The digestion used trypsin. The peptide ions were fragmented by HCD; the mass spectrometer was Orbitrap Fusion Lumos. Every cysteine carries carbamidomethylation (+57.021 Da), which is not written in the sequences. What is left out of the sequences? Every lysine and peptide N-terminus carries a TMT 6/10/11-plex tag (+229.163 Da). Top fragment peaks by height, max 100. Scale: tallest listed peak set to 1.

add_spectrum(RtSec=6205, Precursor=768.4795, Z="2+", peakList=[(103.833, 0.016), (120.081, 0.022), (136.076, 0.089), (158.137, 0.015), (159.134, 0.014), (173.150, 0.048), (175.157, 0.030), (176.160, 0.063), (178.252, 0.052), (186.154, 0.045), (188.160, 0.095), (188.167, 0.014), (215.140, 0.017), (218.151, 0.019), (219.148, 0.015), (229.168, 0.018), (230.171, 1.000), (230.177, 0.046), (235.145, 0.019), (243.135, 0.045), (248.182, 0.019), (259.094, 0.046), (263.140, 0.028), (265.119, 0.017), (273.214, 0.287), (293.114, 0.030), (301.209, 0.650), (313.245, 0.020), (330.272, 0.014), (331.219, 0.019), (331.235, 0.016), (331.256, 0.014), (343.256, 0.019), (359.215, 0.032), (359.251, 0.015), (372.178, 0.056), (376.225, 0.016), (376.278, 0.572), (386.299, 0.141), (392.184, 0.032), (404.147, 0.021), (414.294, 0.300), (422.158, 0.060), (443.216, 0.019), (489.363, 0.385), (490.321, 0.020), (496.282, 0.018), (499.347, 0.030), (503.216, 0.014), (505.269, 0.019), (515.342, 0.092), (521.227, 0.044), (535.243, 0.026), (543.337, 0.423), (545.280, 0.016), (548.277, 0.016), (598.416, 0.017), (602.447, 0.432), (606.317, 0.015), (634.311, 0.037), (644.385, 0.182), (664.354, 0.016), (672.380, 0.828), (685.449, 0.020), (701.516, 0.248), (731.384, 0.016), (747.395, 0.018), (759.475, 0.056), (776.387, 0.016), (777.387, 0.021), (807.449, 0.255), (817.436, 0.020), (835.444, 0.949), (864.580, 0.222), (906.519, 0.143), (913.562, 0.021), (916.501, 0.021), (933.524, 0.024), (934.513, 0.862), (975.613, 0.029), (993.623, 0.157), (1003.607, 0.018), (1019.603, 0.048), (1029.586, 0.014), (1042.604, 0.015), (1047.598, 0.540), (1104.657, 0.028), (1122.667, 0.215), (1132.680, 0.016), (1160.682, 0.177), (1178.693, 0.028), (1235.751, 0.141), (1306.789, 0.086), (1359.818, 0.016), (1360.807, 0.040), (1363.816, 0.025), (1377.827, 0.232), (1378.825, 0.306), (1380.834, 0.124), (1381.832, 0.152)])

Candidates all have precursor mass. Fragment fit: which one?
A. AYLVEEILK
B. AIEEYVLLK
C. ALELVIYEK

Select B (AIEEYVLLK). The matched b and y ions number 8 for A, 16 for B and 8 for C.

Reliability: 0.99
Identified fragments:
  230.171 intact tag
  835.444 b(5)
  934.513 b(6)
  672.380 b(4)
  301.209 b(1)
  376.278 y(1)
  1047.598 b(7)
  602.447 y(3)
  543.337 b(3)
  489.363 y(2)
  414.294 b(2)
  273.214 a(1)
  807.449 a(5)
  701.516 y(4)
  864.580 y(5)
  1122.667 y(7)
  644.385 a(4)
  1160.682 b(8)
  993.623 y(6)
  906.519 a(6)
  1235.751 y(8)
  386.299 a(2)
  515.342 a(3)
  136.076 imm Y
  422.158 int(EEY)
  372.178 int(IEE)
  759.475 parent-18^2
  1019.603 a(7)
  259.094 int(EE)
  243.135 int(IE)
  521.227 int(EEYV)
  392.184 int(EYV)
  293.114 int(EY)
  975.613 y(6)-18
  1104.657 y(7)-18
  263.140 int(YV)
  535.243 int(IEEY)
  404.147 int(EEY-18)
  916.501 b(6)-18
  817.436 b(5)-18
  235.145 int(YV-28)
  505.269 int(EYVL)
  265.119 int(EY-28)
  215.140 int(IE-28)
  376.225 int(YVL)
  359.251 y(1)-17
  1029.586 b(7)-18